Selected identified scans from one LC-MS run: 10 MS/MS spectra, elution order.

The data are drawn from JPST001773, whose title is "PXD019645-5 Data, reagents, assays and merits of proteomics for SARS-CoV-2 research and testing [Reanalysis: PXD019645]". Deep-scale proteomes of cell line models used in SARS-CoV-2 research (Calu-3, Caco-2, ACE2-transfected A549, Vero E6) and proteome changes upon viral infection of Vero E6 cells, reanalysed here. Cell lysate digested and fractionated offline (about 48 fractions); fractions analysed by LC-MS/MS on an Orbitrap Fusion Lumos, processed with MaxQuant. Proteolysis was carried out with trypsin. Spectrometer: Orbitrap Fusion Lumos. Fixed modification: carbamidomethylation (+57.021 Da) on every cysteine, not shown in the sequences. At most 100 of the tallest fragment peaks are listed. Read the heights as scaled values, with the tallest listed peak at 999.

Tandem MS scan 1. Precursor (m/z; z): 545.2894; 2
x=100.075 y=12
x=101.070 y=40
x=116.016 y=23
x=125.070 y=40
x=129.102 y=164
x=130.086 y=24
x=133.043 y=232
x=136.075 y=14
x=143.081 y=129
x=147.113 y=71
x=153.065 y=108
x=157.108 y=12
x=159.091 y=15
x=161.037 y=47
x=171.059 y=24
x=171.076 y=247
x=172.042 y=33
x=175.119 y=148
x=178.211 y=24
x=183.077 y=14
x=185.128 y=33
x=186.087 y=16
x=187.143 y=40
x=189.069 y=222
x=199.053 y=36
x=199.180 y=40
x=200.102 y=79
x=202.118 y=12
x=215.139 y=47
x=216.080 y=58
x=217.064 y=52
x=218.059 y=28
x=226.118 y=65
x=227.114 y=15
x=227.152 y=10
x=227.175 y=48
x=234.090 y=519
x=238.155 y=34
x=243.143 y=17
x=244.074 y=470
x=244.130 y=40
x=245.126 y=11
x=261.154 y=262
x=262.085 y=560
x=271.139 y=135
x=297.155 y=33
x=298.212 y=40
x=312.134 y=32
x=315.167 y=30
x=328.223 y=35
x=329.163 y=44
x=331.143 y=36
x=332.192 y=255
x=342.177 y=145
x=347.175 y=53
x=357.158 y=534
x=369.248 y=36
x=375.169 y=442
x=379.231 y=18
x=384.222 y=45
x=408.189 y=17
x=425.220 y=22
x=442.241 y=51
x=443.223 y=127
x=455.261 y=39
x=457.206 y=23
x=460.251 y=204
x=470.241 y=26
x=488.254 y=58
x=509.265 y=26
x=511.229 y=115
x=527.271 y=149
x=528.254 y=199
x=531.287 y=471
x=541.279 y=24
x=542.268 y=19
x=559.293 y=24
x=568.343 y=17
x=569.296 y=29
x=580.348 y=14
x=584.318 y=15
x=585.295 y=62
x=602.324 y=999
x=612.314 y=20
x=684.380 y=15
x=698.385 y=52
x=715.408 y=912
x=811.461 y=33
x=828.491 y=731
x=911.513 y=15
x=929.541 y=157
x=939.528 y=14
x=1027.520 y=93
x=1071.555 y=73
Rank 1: CTLLAAQANK [very strong, 99%]
Mods: only the fixed ones
Backbone bonds with an ion: 9 of 9
What each peak is: 602.32 y6 | 715.41 y7 | 828.49 y8 | 262.09 b2 | 357.16 b3-H2O | 234.09 a2 | 531.29 y5 | 244.07 b2-H2O | 375.17 b3 | 261.15 y2 | 332.19 y3 | 133.04 a1 | 460.25 y4 | 129.10 y1-H2O | 929.54 y9 | 342.18 int. AAQA | 271.14 int. AAQ | 143.08 int. AA | 443.22 y4-NH3 | 200.10 int. AQ | 147.11 y1 | 585.30 y6-NH3 | 488.25 b4 | 347.18 a3 | 698.39 y7-NH3 | 442.24 y4-H2O | 227.18 int. LL | 215.14 int. TL | 384.22 int. LAAQ | 298.21 int. LLA | 187.14 int. TL-CO | 101.07 immonium Q | 199.18 int. LL-CO | 244.13 y2-NH3 | 369.25 int. LLAA | 328.22 int. TLL | 811.46 y8-NH3 | 185.13 int. LA | 315.17 y3-NH3 | 470.24 b4-H2O | 130.09 y1-NH3 | 559.29 b5 | 541.28 b5-H2O | 612.31 b6-H2O | 243.14 y2-H2O | 186.09 int. AN

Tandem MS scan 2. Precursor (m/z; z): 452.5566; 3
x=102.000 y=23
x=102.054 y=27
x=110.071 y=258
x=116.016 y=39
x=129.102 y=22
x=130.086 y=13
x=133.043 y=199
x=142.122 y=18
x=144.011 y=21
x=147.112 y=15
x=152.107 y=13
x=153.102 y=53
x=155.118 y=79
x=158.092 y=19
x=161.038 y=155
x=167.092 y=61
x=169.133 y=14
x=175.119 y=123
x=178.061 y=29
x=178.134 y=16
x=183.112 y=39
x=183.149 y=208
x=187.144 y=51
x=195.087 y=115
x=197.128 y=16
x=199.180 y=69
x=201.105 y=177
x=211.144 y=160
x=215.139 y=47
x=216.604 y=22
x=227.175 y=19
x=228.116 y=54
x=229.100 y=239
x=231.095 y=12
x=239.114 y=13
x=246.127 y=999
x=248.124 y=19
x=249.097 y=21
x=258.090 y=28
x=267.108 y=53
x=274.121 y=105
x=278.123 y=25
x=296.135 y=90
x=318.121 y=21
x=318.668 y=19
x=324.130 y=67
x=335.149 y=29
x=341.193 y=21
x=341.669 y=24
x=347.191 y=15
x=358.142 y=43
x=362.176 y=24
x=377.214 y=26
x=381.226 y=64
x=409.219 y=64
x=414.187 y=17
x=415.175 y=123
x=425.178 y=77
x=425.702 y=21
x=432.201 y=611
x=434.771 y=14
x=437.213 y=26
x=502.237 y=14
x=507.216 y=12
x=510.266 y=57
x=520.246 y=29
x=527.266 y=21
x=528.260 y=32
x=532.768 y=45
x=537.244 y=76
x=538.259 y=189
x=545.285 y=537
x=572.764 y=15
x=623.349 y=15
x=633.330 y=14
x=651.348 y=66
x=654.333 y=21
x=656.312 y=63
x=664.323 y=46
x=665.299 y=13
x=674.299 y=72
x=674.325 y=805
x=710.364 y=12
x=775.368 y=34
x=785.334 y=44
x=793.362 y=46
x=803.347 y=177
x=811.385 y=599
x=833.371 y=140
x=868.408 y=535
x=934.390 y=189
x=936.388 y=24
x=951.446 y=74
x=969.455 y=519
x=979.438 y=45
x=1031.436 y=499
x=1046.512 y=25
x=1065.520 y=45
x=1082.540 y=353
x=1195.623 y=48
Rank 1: CILTGHELPCR [very strong, 99%]
Mods: only the fixed ones
Backbone bonds with an ion: 8 of 10
What each peak is: 246.13 a2 | 674.33 y5 | 432.20 y3 | 868.41 y7 | 969.46 y8 | 1082.54 y9 | 110.07 immonium H | 183.15 int. LP-CO | 133.04 a1 | 211.14 int. LP | 415.18 y3-NH3 | 175.12 y1 | 195.09 int. GH | 274.12 b2 | 296.14 int. TGH | 425.18 int. TGHE | 951.45 y8-H2O | 199.18 int. IL-CO | 324.13 int. GHE | 409.22 int. LTGH | 656.31 y5-H2O | 167.09 int. GH-CO | 267.11 int. HE | 187.14 int. LT-CO | 1195.62 y10 | 215.14 int. LT | 793.36 b7-H2O | 664.32 b6-H2O | 532.77 y9-H2O^2 | 1065.52 y9-NH3 | 528.26 y4-NH3 | 335.15 y2 | 258.09 int. PC | 102.05 immonium E | 437.21 int. GHEL | 278.12 int. TGH-H2O | 341.67 b6^2 | 216.60 y3^2 | 318.12 y2-NH3 | 249.10 int. HE-H2O | 425.70 y7-H2O^2 | 527.27 b5-H2O | 227.18 int. IL | 158.09 y1-NH3 | 197.13 int. LT-H2O | 239.11 int. HE-CO

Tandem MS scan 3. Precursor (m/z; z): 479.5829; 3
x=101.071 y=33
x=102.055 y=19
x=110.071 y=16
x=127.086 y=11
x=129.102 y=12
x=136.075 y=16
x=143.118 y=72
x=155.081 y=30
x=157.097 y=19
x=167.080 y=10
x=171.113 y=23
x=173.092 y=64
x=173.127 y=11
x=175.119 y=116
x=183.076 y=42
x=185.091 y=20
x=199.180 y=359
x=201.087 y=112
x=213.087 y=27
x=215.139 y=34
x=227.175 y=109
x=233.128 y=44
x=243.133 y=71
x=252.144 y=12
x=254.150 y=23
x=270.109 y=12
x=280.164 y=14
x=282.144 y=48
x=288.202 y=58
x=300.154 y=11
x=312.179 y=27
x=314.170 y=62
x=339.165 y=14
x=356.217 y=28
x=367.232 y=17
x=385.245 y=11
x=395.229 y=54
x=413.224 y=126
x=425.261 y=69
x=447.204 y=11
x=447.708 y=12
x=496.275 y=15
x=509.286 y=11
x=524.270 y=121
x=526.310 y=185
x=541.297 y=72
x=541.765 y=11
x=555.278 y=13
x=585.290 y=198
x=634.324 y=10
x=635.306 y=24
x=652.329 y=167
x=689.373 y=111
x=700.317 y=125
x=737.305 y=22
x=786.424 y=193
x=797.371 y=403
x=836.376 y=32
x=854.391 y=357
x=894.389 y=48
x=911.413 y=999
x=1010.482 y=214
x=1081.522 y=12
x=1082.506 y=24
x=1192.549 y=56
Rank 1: LLEAVGGPDCHLR [very strong, 99%]
Mods: only the fixed ones
Backbone bonds with an ion: 11 of 12
What each peak is: 911.41 y8 | 797.37 y6 | 199.18 a2 | 854.39 y7 | 1010.48 y9 | 585.29 y4 | 700.32 y5 | 175.12 y1 | 201.09 int. EA | 227.18 b2 | 143.12 int. AV-CO | 243.13 int. LE | 425.26 y3 | 173.09 int. EA-CO | 314.17 int. LEA | 288.20 y2 | 1192.55 y11-H2O | 894.39 y8-NH3 | 282.14 int. EAV-H2O | 183.08 int. EA-H2O | 215.14 int. LE-CO | 836.38 y7-H2O | 155.08 int. GP | 356.22 b3 | 213.09 int. PD | 171.11 int. AV | 185.09 int. PD-CO | 102.06 immonium E | 157.10 int. VG | 110.07 immonium H | 447.71 y8-H2O^2 13C | 270.11 int. GPD | 129.10 int. VG-CO | 1081.52 y10 | 300.15 int. EAV | 127.09 int. GP-CO | 447.20 y8-H2O^2

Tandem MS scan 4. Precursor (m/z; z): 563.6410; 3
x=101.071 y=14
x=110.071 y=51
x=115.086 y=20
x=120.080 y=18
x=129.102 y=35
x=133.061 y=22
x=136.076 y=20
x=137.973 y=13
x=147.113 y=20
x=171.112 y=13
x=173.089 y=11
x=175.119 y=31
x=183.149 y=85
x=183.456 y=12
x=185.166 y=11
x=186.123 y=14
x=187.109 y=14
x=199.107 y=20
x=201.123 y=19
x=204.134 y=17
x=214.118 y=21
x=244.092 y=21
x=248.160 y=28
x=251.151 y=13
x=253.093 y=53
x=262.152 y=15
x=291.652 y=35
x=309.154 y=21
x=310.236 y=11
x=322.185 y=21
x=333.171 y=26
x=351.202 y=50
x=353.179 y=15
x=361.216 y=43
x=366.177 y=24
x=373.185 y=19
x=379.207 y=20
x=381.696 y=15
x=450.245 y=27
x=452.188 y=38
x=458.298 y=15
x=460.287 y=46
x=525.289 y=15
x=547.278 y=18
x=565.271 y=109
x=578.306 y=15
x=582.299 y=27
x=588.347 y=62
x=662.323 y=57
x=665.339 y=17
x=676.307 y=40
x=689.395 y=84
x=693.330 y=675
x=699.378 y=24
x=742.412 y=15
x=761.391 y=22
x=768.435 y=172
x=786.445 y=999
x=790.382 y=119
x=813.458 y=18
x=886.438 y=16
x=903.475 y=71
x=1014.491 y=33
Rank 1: DQAHLQPLPTQVVSR [very strong, 99%]
Mods: none
Backbone bonds with an ion: 12 of 14
What each peak is: 786.45 y7 | 693.33 b6 | 768.44 y7-H2O | 790.38 b7 | 565.27 b5 | 689.40 y6 | 903.48 b8 | 588.35 y5 | 110.07 immonium H | 460.29 y4 | 361.22 y3 | 676.31 b6-NH3 | 452.19 b4 | 175.12 y1 | 450.25 int. QAHL | 322.19 int. AHL | 244.09 b2 | 379.21 int. HLQ | 199.11 int. PT | 665.34 a6 | 886.44 b8-NH3 | 262.15 y2 | 101.07 immonium Q | 187.11 int. VS | 171.11 int. PT-CO | 251.15 int. HL

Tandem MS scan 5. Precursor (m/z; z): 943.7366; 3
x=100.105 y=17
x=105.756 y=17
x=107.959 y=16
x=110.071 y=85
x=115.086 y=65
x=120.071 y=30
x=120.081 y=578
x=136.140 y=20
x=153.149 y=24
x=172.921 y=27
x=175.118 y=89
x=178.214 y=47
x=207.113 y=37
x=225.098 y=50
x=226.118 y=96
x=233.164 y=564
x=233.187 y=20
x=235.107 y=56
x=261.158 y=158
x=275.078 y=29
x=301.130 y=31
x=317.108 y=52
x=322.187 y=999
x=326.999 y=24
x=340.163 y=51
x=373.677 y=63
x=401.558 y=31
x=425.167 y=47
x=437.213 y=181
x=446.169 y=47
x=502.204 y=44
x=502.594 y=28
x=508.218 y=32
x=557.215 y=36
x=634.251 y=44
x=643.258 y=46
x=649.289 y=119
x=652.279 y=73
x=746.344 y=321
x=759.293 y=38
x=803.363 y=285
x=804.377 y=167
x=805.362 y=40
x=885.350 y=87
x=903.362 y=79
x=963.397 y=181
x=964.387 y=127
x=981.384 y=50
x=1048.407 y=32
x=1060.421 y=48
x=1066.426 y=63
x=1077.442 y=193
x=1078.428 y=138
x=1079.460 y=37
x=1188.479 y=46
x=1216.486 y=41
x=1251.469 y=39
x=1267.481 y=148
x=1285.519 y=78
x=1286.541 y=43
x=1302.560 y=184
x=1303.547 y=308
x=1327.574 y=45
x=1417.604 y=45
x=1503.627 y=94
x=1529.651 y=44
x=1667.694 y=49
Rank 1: IFSGGDQSFSHYSNPQNCGPPDDFR [strong, 90%]
Mods: only the fixed ones
Backbone bonds with an ion: 11 of 24
What each peak is: 322.19 y2 | 120.08 immonium F | 233.16 a2 | 746.34 y6 | 803.36 y7 | 1077.44 y9 | 1302.56 y11 | 963.40 y8 | 437.21 y3 | 261.16 b2 | 649.29 y5 | 226.12 int. PQ | 1503.63 y13 | 175.12 y1 | 110.07 immonium H | 1285.52 y11-NH3 | 373.68 y6^2 | 235.11 int. FS | 317.11 int. SGGD | 340.16 int. NPQ | 225.10 int. SH | 1060.42 y9-NH3 | 425.17 int. PPDD | 1188.48 y10-NH3 | 643.26 y11-NH3^2 | 502.20 int. HYSN | 207.11 int. FS-CO | 557.22 int. PQNCG | 301.13 int. HY | 275.08 int. NC

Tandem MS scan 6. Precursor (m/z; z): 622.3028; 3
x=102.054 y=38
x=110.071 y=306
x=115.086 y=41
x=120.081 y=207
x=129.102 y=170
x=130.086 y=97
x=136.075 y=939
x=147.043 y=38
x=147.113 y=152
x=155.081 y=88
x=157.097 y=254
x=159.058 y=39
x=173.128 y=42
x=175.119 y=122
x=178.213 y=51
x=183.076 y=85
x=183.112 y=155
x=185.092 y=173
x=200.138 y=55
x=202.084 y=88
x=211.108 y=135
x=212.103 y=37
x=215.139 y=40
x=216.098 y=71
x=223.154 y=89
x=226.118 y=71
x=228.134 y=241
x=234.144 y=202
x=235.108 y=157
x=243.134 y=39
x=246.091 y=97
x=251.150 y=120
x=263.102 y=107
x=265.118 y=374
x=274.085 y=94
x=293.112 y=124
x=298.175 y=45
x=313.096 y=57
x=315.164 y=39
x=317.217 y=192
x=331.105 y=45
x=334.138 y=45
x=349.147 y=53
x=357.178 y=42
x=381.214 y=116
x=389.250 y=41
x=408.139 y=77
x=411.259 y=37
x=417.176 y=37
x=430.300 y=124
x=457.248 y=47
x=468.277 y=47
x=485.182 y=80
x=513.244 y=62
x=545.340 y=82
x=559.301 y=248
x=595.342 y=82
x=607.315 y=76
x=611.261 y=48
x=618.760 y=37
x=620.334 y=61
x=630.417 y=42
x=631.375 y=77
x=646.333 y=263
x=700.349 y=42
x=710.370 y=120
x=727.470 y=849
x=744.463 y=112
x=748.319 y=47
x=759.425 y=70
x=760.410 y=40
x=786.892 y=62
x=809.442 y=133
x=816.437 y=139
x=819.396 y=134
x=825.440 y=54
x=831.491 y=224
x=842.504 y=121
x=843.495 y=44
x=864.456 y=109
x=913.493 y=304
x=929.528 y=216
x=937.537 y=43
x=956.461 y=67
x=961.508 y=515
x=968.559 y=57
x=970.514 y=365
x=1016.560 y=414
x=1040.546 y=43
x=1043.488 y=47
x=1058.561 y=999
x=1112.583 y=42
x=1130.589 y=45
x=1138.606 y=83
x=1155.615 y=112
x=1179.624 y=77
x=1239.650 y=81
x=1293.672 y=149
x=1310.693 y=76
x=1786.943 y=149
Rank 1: YEDFATSNKVDLTFSK [very strong, 99%]
Mods: none
Backbone bonds with an ion: 12 of 15
What each peak is: 136.08 immonium Y | 265.12 a2 | 120.08 immonium F | 234.14 y2 | 129.10 y1-H2O | 147.11 y1 | 1293.67 y12-NH3 | 809.44 y7 | 293.11 b2 | 710.37 y6 | 381.21 y3 | 130.09 y1-NH3 | 1138.61 y10 | 595.34 y5 | 1239.65 y11 | 408.14 b3 | 1310.69 y12 | 786.89 y14^2 | 620.33 y11^2 | 334.14 int. DFA | 298.18 y5^2 | 937.54 y8 | 102.05 immonium E
Further peaks fit a co-eluting peptide: SPPPGFDSVIAR, charge 2, m/z 621.83; its peaks: 175.12 y1 | 185.09 b2 | 545.34 y5 | 864.46 y8 | 961.51 y9 | 1058.56 y10 | 1155.62 y11

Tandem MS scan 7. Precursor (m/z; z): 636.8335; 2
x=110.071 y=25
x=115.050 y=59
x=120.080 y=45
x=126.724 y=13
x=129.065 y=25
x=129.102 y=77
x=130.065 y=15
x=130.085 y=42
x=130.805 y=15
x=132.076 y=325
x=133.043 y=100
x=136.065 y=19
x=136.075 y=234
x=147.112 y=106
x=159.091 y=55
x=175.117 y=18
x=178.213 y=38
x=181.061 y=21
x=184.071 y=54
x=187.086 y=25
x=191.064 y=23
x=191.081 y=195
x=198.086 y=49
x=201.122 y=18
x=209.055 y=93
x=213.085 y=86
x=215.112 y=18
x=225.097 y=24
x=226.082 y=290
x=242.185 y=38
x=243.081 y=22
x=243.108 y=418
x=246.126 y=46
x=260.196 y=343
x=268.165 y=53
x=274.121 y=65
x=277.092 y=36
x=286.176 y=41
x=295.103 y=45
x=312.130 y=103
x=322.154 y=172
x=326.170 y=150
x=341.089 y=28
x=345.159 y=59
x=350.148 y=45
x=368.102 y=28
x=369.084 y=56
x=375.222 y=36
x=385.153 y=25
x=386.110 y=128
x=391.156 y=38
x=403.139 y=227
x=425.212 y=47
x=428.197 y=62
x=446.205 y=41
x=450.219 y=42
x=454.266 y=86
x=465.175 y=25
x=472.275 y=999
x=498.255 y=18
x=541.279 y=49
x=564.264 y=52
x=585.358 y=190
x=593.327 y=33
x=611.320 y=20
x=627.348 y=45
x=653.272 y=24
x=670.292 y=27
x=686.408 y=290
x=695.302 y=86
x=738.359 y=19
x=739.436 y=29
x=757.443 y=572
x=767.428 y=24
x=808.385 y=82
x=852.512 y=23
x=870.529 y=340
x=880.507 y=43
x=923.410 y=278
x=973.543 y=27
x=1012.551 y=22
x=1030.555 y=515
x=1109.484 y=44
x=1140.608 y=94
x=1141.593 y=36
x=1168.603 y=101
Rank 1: NQCLATLPDLK [very strong, 99%]
Mods: only the fixed ones
Backbone bonds with an ion: 9 of 10
What each peak is: 472.28 y4 | 757.44 y7 | 1030.56 y9 | 243.11 b2 | 260.20 y2 | 870.53 y8 | 226.08 b2-NH3 | 686.41 y6 | 403.14 b3 | 585.36 y5 | 326.17 int. LPD | 386.11 b3-NH3 | 147.11 y1 | 133.04 immonium C(cam) | 1140.61 y10-H2O | 213.09 int. PD | 454.27 y4-H2O | 129.10 y1-H2O | 274.12 int. CL | 345.16 int. CLA | 268.17 int. LAT-H2O | 246.13 int. CL-CO | 130.09 y1-NH3 | 446.21 int. CLAT | 286.18 int. LAT | 242.19 y2-H2O | 1141.59 y10-NH3 | 375.22 y3 | 739.44 y7-H2O | 670.29 b6-H2O | 225.10 b2-H2O | 852.51 y8-H2O | 1012.55 y9-H2O | 215.11 a2
Further peaks fit a co-eluting peptide: YWDLMNSSEK, charge 2, m/z 636.78; its peaks: 350.15 b2 | 450.22 y4 | 465.18 b3 | 564.26 y5 | 695.30 y6 | 808.39 y7 | 923.41 y8 | 1109.48 y9

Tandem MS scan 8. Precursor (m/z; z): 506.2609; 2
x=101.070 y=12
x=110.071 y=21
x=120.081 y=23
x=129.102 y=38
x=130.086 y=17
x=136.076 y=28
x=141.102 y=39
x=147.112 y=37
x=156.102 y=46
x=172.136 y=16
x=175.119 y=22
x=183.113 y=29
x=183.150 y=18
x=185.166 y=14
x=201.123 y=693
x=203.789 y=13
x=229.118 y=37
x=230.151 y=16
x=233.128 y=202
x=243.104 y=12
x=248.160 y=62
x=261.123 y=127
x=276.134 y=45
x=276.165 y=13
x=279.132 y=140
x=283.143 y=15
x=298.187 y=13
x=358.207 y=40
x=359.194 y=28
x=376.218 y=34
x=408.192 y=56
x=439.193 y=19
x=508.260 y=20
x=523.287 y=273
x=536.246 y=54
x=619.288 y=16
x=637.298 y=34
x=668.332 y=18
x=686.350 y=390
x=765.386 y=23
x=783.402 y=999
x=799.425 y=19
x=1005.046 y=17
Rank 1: DIPYFQTK [very strong, 99%]
Mods: none
Backbone bonds with an ion: 6 of 7
What each peak is: 783.40 y6 | 201.12 a2 | 686.35 y5 | 523.29 y4 | 233.13 int. PY-CO | 261.12 int. PY | 248.16 y2 | 408.19 int. PYF | 536.25 int. PYFQ | 276.13 int. FQ | 358.21 y3-H2O | 129.10 y1-H2O | 229.12 b2 | 147.11 y1 | 376.22 y3 | 637.30 int. PYFQT | 136.08 immonium Y | 359.19 y3-NH3 | 765.39 y6-H2O | 120.08 immonium F | 130.09 y1-NH3 | 230.15 y2-H2O | 101.07 immonium Q

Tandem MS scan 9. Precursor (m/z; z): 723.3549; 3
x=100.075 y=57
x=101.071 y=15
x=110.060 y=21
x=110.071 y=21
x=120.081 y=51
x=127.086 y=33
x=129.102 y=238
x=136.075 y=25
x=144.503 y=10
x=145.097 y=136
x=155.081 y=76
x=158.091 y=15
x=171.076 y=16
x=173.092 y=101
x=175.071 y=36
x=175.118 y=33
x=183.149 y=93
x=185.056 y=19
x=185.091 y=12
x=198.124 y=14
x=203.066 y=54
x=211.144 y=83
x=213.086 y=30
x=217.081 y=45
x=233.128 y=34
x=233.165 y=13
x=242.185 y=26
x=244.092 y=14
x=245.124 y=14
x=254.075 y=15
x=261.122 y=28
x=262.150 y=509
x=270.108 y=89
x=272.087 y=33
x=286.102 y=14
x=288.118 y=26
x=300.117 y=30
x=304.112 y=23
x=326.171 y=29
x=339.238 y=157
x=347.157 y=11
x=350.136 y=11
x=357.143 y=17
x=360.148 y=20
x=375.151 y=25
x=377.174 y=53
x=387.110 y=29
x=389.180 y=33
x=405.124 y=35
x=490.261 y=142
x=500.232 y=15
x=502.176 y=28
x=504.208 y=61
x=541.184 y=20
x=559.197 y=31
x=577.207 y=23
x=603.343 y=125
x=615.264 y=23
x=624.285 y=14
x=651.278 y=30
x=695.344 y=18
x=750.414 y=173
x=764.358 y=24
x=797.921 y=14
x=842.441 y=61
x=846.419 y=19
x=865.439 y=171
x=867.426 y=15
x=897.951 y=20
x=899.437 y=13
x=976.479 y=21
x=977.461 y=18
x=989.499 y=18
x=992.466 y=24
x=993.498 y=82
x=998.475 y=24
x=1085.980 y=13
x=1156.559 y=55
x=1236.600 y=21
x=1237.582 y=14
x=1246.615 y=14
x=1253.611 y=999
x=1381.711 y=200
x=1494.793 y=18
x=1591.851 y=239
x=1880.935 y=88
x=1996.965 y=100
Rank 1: ATDSSDPLKPYQDFIIDSR [very strong, 99%]
Mods: none
Backbone bonds with an ion: 16 of 18
What each peak is: 1253.61 y10 | 262.15 y2 | 1591.85 y13 | 1381.71 y11 | 750.41 y6 | 865.44 y7 | 339.24 int. PLK | 490.26 y4 | 145.10 a2 | 603.34 y5 | 173.09 b2 | 183.15 int. PL-CO | 270.11 b3-H2O | 1880.94 y16 | 211.14 int. PL | 993.50 y8 | 155.08 b2-H2O | 504.21 int. PYQD | 1156.56 y9 | 203.07 int. DS | 377.17 y3 | 120.08 immonium F | 217.08 int. TD | 175.07 int. SS | 405.12 int. DSSD | 233.13 int. PY-CO | 175.12 y1 | 389.18 int. PYQ | 559.20 b6-H2O | 213.09 int. DP | 651.28 int. PYQDF | 300.12 int. SDP | 326.17 int. DPL | 261.12 int. PY | 288.12 b3 | 242.19 int. LK | 375.15 b4 | 136.08 immonium Y | 998.48 y17^2 | 764.36 int. PYQDFI | 577.21 b6 | 304.11 int. TDS | 976.48 y8-NH3 | 360.15 y3-NH3 | 185.06 int. DS-H2O | 1494.79 y12 | 357.14 b4-H2O | 101.07 immonium Q | 158.09 y1-NH3 | 244.09 int. QD | 286.10 int. TDS-H2O | 245.12 y2-NH3 | 185.09 int. DP-CO | 347.16 a4

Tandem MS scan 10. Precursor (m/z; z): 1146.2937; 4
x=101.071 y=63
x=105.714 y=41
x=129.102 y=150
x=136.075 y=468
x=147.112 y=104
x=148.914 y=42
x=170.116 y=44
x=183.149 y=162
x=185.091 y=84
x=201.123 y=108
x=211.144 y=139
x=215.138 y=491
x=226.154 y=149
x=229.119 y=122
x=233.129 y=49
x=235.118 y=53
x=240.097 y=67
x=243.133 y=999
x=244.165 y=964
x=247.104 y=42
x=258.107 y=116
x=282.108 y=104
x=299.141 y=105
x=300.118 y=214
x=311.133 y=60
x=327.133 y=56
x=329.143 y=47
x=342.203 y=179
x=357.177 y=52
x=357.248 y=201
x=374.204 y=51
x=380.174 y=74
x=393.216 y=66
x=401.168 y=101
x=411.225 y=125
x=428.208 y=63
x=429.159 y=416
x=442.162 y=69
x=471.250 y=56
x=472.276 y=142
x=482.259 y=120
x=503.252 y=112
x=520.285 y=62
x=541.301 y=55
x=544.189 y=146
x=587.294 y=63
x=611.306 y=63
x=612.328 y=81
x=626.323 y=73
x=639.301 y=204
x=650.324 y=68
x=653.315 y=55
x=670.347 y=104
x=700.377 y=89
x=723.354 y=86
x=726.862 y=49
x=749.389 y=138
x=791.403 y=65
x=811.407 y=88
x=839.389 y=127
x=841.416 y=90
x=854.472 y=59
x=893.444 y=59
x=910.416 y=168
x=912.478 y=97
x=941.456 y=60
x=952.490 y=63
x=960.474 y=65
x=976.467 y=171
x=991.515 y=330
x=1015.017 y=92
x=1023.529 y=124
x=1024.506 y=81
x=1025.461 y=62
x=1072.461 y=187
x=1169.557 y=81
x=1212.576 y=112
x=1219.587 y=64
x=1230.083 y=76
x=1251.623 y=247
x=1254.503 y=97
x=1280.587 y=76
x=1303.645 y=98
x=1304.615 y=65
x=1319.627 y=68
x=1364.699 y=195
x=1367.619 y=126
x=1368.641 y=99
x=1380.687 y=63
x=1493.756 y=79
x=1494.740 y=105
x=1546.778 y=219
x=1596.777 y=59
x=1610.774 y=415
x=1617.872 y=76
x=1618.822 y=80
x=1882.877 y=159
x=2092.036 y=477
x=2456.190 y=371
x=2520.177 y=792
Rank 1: IEVEQALAHPYLEQYYDPSDEPIAEAPFKFDM(+15.99)ELDDLPK [very strong, 98%]
Mods: oxidation on M32
Backbone bonds with an ion: 22 of 38
What each peak is: 243.13 b2 | 244.17 y2 | 2520.18 y22 | 215.14 a2 | 2092.04 y18 | 136.08 immonium Y | 429.16 int. PSDE | 1610.77 y13 | 2456.19 y22-CH4SO | 991.52 b9 | 1251.62 b11 | 1546.78 y13-CH4SO | 300.12 int. DPS | 639.30 int. PSDEPI | 357.25 y3 | 1364.70 b12 | 342.20 b3 | 976.47 y8 | 183.15 int. PI-CO | 129.10 y1-H2O | 226.15 y2-H2O | 472.28 y4 | 211.14 int. PI | 411.23 int. EPIA | 229.12 int. EV | 482.26 int. PIAEA | 258.11 int. EQ | 503.25 int. PYLE | 201.12 int. EV-CO | 299.14 int. YY-CO | 670.35 b6 | 147.11 y1 | 282.11 int. DPS-H2O | 841.42 y14^2 | 700.38 y6 | 811.41 b14^2 | 185.09 int. PS | 1493.76 b13 | 626.32 b11^2 | 442.16 int. YYD | 240.10 int. EQ-H2O | 587.29 y5 | 101.07 immonium Q | 311.13 int. EQA-H2O | 941.46 y16^2 | 854.47 b8 | 471.25 b4 | 327.13 int. YY | 653.32 b6-NH3 | 235.12 int. HP | 357.18 int. VEQ | 374.20 int. PYL | 329.14 int. EQA